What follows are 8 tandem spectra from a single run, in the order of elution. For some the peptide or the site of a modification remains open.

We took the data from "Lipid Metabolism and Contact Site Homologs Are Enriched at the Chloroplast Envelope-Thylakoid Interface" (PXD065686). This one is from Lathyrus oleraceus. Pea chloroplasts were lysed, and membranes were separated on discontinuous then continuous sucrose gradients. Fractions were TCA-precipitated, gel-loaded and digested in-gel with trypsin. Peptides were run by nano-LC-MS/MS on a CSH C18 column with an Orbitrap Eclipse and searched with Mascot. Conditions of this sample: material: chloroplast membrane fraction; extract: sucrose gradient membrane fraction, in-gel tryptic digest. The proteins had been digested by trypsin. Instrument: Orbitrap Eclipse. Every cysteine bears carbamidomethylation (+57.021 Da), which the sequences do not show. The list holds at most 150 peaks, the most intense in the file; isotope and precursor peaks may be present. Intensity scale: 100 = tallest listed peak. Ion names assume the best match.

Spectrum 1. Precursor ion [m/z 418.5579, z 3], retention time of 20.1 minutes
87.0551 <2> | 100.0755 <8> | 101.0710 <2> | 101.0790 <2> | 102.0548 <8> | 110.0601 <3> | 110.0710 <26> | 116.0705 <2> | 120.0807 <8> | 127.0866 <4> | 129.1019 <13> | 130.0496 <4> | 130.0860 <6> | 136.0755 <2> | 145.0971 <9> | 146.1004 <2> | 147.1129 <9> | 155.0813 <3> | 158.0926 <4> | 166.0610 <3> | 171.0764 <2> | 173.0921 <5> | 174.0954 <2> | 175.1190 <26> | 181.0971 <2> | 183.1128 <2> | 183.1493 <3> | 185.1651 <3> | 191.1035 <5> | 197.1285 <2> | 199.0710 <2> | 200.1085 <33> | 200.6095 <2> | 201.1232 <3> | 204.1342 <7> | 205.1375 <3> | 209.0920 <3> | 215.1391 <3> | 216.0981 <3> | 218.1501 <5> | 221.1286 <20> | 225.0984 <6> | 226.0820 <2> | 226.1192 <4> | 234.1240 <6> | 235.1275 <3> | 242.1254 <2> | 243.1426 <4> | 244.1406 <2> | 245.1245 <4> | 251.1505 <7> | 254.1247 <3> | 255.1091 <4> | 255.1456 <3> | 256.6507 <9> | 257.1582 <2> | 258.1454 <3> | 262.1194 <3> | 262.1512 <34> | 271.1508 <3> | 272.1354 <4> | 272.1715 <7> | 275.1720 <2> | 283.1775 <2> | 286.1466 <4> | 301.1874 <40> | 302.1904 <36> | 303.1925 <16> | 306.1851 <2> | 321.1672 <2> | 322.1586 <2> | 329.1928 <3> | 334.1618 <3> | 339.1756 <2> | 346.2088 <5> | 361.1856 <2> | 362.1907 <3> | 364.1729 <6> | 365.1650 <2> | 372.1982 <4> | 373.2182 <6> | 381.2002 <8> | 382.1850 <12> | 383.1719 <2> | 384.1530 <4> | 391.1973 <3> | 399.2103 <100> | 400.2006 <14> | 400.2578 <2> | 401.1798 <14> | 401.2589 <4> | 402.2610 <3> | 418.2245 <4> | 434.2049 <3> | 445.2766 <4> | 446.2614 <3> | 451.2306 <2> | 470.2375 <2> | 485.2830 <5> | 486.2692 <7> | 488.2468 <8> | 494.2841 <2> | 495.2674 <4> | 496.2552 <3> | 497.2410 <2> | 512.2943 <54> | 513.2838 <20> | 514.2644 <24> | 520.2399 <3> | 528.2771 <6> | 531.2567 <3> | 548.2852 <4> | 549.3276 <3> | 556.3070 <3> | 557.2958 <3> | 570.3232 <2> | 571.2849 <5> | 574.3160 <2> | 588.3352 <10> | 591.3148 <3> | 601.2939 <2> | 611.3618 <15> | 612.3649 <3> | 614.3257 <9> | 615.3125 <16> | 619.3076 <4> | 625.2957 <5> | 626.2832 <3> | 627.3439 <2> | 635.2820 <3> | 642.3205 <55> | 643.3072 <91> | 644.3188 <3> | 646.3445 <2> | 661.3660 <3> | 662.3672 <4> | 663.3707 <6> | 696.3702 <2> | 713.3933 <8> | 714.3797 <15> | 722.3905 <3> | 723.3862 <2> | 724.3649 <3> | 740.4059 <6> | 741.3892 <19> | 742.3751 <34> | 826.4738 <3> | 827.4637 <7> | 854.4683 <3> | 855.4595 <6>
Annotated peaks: none
Proposed sequence: not identified
Part of the spectrum fits: KFDEVM(ox)DTPR (3+), giving y1 175.1190, y2 272.1715, y3 373.2182, b3 391.1973, y4 488.2468, b4 520.2399, b5 619.3076, y5 635.2820

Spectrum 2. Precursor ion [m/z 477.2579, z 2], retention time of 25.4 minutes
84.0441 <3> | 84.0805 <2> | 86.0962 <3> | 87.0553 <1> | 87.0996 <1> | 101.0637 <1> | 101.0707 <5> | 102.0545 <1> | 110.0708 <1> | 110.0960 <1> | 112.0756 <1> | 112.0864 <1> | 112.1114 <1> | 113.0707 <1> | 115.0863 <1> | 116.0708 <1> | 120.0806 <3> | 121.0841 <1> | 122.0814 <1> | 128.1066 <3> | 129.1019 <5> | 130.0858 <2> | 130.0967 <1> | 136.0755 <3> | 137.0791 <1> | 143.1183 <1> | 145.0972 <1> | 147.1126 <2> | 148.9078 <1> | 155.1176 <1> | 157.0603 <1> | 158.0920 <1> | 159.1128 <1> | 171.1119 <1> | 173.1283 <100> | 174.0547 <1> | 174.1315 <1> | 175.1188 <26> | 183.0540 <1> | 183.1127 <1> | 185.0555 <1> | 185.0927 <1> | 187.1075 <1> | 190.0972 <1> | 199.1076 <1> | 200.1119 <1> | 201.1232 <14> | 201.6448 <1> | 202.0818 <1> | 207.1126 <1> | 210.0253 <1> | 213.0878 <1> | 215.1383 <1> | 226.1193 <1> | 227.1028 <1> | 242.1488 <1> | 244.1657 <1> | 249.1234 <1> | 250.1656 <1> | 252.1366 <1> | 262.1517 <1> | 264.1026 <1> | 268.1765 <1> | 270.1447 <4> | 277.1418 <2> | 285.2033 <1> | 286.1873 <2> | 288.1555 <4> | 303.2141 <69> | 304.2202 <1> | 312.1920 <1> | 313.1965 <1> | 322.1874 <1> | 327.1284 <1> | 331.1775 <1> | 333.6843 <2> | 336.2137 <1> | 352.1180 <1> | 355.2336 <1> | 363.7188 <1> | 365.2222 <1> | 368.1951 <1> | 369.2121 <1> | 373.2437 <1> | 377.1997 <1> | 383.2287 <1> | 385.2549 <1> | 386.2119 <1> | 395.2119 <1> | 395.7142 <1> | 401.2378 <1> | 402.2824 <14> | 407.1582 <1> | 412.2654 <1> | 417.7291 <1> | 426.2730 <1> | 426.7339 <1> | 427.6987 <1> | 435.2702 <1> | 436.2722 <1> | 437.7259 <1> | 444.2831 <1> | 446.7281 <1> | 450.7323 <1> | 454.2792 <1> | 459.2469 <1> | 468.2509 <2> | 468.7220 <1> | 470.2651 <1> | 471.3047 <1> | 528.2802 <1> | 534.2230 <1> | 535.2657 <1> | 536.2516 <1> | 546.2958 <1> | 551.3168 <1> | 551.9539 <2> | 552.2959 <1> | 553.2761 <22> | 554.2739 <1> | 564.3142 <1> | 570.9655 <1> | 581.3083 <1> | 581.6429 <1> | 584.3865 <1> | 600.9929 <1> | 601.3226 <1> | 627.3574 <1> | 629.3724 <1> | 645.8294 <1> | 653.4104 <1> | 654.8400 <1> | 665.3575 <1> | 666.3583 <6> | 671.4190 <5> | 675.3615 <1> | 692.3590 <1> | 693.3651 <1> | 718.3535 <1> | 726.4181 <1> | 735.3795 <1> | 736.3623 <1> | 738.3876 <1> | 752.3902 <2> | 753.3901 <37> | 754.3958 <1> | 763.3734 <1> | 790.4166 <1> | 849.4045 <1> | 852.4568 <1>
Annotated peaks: none
Proposed sequence: no reliable match

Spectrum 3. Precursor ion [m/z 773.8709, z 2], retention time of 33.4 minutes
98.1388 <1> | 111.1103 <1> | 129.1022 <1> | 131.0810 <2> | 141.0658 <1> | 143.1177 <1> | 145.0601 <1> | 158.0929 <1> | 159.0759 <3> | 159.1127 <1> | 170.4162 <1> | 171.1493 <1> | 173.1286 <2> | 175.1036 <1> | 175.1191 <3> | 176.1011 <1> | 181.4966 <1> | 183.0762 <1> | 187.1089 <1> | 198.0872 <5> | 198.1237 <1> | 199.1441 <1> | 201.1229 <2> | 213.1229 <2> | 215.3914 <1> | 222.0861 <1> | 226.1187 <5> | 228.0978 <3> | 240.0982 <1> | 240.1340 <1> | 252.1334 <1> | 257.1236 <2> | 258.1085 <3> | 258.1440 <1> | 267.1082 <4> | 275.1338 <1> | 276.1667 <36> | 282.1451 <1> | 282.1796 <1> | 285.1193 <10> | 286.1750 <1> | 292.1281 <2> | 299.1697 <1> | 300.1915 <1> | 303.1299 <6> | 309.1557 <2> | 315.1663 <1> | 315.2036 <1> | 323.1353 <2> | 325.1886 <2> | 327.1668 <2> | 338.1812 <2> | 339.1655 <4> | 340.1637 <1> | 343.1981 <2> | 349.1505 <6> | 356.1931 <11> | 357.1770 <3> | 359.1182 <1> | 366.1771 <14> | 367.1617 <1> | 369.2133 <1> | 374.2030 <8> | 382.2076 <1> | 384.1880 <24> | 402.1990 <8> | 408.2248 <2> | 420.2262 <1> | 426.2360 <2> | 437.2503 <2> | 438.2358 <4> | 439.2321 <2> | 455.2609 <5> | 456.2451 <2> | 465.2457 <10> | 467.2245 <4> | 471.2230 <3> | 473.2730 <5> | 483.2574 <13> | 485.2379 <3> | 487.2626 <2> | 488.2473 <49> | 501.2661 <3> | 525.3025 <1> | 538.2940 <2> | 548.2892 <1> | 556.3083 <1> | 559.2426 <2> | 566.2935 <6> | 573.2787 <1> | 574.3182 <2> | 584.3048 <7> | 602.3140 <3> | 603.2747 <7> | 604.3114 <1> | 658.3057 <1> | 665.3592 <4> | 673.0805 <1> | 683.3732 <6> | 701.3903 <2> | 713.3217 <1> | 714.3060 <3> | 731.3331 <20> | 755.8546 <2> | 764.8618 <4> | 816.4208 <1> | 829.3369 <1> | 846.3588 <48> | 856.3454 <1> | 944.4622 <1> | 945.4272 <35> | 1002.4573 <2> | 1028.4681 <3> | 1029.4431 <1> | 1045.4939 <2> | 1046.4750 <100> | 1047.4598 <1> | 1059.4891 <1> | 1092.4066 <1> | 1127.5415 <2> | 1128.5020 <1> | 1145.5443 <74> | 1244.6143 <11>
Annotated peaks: none
Proposed sequence: unidentified

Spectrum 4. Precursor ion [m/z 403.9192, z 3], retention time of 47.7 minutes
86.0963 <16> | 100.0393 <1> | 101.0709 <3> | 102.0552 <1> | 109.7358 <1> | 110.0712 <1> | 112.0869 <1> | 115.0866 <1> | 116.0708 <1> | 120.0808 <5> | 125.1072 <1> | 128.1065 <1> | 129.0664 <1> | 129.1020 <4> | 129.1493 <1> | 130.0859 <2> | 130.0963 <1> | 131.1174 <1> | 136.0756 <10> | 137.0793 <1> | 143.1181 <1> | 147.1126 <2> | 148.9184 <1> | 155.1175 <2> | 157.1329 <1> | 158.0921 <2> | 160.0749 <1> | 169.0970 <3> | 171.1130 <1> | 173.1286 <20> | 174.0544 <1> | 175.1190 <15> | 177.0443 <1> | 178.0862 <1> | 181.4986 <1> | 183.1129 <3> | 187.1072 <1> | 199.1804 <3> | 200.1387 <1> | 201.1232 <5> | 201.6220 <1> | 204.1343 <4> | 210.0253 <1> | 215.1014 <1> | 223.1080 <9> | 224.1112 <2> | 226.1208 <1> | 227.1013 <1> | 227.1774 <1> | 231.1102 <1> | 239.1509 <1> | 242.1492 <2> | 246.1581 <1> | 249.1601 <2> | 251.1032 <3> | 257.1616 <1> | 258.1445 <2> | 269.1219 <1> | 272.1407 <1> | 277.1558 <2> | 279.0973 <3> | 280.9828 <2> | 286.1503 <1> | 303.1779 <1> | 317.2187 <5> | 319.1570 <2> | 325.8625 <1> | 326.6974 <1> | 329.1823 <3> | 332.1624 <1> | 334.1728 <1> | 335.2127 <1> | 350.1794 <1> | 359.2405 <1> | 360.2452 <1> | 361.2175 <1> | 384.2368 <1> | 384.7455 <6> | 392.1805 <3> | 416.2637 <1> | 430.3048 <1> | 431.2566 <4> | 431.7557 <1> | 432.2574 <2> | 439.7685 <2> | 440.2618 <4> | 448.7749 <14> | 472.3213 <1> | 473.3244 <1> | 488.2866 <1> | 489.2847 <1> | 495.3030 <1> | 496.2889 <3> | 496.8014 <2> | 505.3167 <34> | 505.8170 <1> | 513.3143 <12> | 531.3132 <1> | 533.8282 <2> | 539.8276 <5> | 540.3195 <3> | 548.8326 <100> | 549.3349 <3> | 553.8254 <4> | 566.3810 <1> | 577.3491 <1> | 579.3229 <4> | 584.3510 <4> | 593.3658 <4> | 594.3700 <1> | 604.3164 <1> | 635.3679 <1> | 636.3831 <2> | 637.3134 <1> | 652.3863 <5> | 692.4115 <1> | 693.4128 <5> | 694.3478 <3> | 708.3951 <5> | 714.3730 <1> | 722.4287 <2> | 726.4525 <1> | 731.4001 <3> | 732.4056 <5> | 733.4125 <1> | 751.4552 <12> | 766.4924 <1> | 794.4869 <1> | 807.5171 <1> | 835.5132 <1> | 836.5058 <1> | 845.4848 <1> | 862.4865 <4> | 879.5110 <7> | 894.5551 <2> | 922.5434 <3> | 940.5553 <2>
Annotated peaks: none
Proposed sequence: none found

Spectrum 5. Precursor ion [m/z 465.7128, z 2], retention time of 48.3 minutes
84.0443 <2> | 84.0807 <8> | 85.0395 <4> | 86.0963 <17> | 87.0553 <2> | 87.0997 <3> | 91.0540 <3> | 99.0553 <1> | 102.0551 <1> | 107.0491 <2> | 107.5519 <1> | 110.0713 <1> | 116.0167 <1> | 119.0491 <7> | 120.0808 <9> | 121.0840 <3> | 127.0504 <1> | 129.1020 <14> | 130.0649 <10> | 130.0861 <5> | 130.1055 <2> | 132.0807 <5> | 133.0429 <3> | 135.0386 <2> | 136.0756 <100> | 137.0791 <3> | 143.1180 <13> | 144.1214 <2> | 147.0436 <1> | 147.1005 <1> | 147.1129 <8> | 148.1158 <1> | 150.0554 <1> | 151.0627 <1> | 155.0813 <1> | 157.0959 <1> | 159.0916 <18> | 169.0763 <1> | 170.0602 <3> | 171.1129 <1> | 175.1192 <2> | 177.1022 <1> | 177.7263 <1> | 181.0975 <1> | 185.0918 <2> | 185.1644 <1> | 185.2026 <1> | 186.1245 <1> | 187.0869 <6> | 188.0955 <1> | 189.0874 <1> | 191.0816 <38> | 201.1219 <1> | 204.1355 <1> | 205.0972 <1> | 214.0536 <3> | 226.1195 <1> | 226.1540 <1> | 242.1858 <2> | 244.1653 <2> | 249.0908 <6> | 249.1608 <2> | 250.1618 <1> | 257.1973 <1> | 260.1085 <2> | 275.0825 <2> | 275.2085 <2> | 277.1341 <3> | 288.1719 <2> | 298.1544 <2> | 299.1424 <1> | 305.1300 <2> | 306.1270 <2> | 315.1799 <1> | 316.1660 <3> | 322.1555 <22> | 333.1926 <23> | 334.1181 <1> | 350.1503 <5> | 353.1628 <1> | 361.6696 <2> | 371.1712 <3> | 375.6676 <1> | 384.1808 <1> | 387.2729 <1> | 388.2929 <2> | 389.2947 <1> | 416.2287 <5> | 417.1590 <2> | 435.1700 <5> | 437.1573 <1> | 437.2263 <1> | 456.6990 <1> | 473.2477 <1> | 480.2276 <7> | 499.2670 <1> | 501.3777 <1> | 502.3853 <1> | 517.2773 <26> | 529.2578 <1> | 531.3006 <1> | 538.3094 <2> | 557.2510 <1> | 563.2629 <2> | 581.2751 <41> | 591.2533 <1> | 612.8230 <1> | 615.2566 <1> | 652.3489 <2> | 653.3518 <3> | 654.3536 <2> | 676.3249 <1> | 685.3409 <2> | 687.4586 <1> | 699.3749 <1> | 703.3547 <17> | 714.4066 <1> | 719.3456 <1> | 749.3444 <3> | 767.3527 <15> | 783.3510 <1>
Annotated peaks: none
Proposed sequence: unidentified

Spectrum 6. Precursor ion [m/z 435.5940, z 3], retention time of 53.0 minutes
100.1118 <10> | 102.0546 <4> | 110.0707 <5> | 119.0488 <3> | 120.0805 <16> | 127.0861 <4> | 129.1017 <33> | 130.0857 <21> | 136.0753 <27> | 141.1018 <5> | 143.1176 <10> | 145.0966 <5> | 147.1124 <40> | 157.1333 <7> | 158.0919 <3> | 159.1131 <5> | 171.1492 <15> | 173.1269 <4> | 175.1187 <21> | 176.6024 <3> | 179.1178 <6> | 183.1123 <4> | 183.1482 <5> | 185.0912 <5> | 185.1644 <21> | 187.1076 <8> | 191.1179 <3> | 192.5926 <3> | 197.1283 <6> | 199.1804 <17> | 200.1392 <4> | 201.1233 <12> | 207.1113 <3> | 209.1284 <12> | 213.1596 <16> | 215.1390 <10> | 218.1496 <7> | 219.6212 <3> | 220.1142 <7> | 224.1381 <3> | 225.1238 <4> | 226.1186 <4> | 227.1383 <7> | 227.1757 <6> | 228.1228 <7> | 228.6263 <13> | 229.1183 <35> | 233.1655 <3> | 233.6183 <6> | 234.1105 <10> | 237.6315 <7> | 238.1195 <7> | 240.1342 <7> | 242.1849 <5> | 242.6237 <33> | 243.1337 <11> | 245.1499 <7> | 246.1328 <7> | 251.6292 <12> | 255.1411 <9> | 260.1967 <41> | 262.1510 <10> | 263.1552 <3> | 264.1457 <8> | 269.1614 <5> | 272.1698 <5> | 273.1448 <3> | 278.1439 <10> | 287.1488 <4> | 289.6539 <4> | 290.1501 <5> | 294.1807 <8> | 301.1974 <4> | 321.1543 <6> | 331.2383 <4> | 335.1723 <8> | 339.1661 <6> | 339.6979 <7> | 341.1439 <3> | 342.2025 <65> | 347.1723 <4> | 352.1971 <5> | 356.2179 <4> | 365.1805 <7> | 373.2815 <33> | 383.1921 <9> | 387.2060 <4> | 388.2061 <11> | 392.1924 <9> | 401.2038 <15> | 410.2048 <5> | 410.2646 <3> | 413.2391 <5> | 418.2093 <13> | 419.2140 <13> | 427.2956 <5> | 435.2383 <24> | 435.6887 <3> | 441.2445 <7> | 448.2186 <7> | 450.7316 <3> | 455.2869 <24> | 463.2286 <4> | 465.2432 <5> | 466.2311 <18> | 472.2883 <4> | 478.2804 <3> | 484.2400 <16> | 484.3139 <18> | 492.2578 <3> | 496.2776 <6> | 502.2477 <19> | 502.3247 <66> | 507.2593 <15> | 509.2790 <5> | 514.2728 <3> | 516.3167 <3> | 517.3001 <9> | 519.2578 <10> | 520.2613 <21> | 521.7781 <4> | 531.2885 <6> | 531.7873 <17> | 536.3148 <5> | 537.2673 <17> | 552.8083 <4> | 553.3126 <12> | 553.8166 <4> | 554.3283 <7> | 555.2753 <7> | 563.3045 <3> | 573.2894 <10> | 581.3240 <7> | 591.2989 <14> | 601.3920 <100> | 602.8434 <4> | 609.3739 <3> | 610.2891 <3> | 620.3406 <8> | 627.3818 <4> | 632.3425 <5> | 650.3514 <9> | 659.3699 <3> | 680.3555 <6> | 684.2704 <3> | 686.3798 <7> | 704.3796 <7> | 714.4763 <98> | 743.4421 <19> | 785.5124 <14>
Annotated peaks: none
Proposed sequence: unidentified

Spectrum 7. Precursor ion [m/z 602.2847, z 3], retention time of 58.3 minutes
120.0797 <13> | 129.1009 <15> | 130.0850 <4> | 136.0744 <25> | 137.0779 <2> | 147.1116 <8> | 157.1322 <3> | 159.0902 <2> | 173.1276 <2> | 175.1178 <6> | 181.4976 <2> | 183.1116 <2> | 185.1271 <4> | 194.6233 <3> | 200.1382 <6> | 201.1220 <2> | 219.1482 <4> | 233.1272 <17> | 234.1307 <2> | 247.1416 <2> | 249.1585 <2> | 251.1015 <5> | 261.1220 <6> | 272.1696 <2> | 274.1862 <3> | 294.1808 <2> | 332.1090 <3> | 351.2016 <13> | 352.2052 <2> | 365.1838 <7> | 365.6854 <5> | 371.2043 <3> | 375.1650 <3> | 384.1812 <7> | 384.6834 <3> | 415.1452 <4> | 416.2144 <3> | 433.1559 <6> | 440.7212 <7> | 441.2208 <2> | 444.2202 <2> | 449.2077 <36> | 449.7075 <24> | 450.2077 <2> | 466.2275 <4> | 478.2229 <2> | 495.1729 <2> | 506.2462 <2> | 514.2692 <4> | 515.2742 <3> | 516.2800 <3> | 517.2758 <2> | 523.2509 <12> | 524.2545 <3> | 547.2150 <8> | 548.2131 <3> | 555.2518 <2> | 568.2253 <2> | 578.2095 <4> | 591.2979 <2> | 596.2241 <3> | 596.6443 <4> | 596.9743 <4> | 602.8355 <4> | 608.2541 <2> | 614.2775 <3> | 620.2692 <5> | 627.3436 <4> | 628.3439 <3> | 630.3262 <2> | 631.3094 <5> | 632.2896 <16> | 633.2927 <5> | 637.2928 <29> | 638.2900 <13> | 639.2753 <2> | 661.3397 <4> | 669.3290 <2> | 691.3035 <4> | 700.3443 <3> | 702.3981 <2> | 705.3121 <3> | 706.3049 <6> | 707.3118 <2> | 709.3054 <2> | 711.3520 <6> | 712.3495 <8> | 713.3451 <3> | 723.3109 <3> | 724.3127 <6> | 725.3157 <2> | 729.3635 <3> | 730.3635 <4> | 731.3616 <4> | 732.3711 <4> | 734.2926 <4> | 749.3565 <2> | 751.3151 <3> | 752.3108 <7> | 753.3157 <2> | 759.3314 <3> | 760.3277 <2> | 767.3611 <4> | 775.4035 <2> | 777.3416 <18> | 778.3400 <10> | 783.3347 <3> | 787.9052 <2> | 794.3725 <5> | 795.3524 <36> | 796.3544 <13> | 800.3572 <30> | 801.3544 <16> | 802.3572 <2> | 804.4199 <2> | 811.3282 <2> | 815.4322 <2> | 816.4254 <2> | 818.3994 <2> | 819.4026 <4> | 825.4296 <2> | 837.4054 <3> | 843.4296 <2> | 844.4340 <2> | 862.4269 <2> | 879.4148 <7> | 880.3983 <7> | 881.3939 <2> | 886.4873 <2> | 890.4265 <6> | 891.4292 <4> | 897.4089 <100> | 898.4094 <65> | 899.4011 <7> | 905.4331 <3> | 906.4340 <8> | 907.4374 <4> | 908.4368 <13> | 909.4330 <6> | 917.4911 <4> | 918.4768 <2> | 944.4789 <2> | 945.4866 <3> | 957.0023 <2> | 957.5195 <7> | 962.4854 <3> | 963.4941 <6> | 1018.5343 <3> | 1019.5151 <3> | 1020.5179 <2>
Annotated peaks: none
Proposed sequence: no reliable match

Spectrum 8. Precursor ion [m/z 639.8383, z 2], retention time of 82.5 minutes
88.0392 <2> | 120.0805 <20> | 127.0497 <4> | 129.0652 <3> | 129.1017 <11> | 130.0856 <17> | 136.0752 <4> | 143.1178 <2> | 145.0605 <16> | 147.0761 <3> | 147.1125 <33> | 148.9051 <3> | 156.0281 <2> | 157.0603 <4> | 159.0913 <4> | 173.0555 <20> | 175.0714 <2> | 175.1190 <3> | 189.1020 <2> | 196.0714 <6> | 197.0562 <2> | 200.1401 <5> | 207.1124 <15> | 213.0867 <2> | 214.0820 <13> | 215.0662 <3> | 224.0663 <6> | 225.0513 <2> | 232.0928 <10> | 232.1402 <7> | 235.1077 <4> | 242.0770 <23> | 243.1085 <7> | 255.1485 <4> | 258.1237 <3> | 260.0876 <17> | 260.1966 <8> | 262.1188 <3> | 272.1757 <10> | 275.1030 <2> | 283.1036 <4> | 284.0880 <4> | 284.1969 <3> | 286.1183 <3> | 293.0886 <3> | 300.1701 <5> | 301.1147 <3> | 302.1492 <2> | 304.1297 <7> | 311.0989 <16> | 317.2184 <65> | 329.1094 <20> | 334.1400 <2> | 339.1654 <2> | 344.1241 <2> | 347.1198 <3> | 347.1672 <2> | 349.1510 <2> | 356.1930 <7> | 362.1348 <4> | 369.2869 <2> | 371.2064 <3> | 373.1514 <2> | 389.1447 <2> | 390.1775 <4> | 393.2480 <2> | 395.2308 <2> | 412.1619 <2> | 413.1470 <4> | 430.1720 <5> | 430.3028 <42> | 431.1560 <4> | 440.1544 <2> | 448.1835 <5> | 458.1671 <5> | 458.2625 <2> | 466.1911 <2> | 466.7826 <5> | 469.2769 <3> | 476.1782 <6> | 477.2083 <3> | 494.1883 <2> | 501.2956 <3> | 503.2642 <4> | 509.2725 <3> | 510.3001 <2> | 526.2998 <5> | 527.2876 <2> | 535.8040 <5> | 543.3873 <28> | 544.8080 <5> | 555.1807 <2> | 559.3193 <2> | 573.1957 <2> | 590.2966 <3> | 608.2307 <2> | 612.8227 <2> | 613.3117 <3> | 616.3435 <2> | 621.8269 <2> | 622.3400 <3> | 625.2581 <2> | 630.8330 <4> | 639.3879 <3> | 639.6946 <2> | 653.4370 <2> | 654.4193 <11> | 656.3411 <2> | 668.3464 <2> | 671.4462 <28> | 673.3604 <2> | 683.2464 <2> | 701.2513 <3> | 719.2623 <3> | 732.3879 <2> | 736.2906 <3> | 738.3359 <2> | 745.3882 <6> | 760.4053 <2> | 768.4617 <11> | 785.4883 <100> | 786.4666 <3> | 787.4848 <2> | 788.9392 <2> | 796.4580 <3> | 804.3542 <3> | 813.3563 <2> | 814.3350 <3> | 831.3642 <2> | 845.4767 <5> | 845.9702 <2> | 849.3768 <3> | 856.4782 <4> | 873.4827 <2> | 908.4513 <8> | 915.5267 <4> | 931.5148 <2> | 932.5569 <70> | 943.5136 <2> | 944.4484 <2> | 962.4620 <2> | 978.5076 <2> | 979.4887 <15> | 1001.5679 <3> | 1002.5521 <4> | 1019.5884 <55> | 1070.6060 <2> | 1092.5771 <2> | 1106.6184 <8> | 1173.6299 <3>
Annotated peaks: none
Proposed sequence: unknown